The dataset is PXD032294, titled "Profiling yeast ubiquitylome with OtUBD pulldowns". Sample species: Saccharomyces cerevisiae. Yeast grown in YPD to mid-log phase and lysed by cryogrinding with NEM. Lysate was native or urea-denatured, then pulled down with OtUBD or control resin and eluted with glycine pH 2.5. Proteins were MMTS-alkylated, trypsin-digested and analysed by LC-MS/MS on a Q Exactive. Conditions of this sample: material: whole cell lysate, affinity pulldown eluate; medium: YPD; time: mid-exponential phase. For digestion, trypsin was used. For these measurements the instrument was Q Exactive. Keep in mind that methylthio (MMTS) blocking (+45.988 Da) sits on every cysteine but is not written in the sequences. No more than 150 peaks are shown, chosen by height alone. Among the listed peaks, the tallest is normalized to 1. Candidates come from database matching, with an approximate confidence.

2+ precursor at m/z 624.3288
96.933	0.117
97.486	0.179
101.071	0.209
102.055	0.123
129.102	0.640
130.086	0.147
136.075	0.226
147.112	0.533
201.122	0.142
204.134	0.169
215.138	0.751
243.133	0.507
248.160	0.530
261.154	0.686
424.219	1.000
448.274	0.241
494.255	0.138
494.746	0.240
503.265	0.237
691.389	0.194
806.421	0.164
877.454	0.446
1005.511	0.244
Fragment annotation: 101.071 imm Q, 102.055 imm E, 129.102 y1-18, 130.086 y1-17, 147.112 y1, 201.122 int. TV, 215.138 a2, 243.133 b2, 248.160 y2, 424.219 b4-18, 448.274 y4, 494.255 y9-18(2+), 494.746 y9-17(2+), 503.265 y9(2+), 691.389 y6, 806.421 y7, 877.454 y8, 1005.511 y9
Match: LEQADKDTVTK
Conf.: high, 99%
Modifications: none; Elemental formula: C52H90N14O21; Calculated mass: 1246.6405 Da; Mass error: +2.0 ppm; Matched intensity: 82%; Backbone bonds with an ion: 7 of 10; Protein match: Heat shock protein SSA1 (SSA1, P10591); Observed mass: 1246.643 Da; Residues the ladder does not order: L1-E2, K6-D7, T8-V9